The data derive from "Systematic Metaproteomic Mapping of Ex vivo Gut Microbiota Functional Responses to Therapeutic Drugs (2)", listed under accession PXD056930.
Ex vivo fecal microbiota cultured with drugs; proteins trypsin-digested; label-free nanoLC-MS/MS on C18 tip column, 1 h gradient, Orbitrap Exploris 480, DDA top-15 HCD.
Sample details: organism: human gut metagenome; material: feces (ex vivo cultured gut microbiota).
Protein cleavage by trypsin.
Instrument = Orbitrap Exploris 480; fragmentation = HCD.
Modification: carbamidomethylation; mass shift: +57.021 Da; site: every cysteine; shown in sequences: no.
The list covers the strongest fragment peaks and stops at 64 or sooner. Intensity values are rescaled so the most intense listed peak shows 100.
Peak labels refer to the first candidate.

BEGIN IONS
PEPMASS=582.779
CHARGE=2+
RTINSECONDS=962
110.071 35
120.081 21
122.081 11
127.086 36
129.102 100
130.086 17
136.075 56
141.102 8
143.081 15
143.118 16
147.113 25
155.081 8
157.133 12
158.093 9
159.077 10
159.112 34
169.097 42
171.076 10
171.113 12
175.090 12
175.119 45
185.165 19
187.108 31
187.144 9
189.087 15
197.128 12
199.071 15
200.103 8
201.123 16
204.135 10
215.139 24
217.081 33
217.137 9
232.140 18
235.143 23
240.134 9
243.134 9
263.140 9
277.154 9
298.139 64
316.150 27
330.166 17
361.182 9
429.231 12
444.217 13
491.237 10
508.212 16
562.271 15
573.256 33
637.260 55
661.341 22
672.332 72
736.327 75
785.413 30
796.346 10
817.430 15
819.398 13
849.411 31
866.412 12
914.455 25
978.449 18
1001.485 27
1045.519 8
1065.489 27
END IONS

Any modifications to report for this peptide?
Yes; oxidation on M7.

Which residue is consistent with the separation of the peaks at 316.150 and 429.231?
Measured gap 113.081 versus residue mass 113.084: a match to leucine or isoleucine (L/I).

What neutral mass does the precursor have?
A neutral mass of 1163.543 Da follows from (m/z − 1.00728) × 2.

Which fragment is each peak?
y1 +R: 175.119
y2 +G: 232.140
y3 +E: 361.182
y4 +M[Oxidation]: 508.212
y5 +E: 637.260
y6 +V: 736.327
y7 +I: 849.411
y8 +E: 978.449
y9 +S: 1065.489
b2 +VS: 187.108
b3 +E: 316.150
b4 +I: 429.231
y1-NH3: 158.093
y4-CH4SO: 444.217
y6-CH4SO: 672.332
y7-CH4SO: 785.413
y8-CH4SO: 914.455
y9-CH4SO: 1001.485
b2-H2O: 169.097
b3-H2O: 298.139
a2: 159.112
internal SEI: 330.166

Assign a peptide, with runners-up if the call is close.
1. VSEIVEM[Oxidation]EGR, 0.99

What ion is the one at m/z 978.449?
mz=978.449; ion=y8; description=the last 8 residues (EIVEMEGR), charge 1+

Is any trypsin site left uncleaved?
No missed cleavages.